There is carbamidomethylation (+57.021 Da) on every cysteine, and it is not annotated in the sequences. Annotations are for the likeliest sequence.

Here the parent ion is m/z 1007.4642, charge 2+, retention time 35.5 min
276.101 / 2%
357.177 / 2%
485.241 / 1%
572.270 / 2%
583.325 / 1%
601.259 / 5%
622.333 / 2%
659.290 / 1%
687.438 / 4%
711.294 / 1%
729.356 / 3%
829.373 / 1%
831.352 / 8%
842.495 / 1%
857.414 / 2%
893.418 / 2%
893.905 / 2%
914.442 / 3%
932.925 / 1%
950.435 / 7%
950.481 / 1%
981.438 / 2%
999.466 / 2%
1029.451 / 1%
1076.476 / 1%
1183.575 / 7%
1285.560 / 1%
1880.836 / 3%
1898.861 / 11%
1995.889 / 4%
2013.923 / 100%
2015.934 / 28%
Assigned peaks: {"y2+ +CP": 276.101, "y5+ +PVE": 601.259, "y6+ +K": 729.356, "y7+ +Q": 857.414, "y8+ +G": 914.442, "y11+ +PTA": 1183.575, "y16++": 829.373, "y17++ +Q": 893.418, "b3+ +VEQ": 357.177, "b4+ +Q": 485.241, "b5+ +S": 572.270, "b6+ +S": 659.290, "b8+ +GD": 831.352, "b10+ +PT": 1029.451, "b13+ +AGQ": 1285.560, "b18+": 1898.861, "b18-H2O+": 1880.836, "precursor+": 2013.923}
Proposed sequence: VEQQSSGDPTAGQKPVECP
Assignment confidence: 0.99
Monoisotopic mass: 2012.9109 Da
Intensity explained: 73%
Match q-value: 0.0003
Residues the ladder does not order: V1-E2, G7-D8, P9-T10, P15-E17

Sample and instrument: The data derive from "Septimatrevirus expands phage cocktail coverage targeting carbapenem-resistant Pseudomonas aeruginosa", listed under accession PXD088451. Protein cleavage by trypsin. The instrument was timsTOF HT.